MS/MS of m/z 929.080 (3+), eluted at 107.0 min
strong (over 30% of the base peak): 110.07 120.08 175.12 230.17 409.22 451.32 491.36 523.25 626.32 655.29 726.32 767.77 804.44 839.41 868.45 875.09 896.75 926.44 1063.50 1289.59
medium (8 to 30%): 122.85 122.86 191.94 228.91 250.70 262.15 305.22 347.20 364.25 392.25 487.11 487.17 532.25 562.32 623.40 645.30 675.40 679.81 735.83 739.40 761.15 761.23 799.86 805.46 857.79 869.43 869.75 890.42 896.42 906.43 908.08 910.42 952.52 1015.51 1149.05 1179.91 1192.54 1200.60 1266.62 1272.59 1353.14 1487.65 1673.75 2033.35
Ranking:
* (+304.21)-SM(+15.99)SIEFGQES(+79.97)PEHSLAMDFSR (99%)
Elemental formula: C109[13C]7H179N28[15N]2O43PS2 | Theoretical neutral mass: 2784.2097 Da | Backbone bonds with an ion: 16 of 20 | Protein: Microtubule-associated protein 1B (Map1b, P14873) | Protein positions: 1640-1660 | Residues the ladder does not order: M2-S3, G7-Q8, E9-S10, M17-D18
Fragment matches:
mz,ion
110.07,immonium H
120.08,immonium F
175.12,y1
262.15,y2
305.22,tag ion
364.25,a1
392.25,b1
409.22,y3
523.25,y9-H2O++
532.25,y9++
562.32,b3-CH4SO
626.32,b3
645.30,y11++
655.29,y5
675.40,b4-CH4SO
679.81,y12-H3PO4++
726.32,y6
739.40,b4
804.44,b5-CH4SO
839.41,y7
868.45,b5
896.42,parent-H3PO4+++
896.75,parent-H3PO4+++ iso1
910.42,y16-H3PO4++
926.44,y8
1015.51,b6
1063.50,y9
1192.54,y10
1200.60,b8
1289.59,y11
1487.65,y13-H3PO4

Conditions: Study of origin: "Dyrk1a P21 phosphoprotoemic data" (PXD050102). Source organism: Mus musculus. The sample: material: whole brain; time: postnatal day 21; extract: phosphopeptide immunoaffinity enrichment. For digestion, trypsin was used. Acquisition details: instrument Orbitrap Fusion, fragmentation HCD.